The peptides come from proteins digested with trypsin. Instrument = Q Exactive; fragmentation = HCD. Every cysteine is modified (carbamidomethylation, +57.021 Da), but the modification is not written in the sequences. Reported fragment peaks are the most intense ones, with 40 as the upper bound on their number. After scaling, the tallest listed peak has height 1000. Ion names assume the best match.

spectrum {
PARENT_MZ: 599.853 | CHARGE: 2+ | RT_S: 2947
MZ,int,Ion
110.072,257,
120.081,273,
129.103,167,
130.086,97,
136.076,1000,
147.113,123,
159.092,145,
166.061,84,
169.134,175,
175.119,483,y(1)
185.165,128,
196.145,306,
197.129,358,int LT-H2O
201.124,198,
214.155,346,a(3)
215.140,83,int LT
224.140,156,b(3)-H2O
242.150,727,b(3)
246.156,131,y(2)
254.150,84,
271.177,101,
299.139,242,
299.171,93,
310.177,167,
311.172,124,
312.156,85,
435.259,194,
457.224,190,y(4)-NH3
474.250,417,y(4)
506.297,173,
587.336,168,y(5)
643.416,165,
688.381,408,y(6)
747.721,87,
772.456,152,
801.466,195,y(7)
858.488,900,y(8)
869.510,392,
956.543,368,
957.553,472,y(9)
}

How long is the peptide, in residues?
A total of 12 residues.

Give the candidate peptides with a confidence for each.
1) GAIVGLTLPMAR, 0.99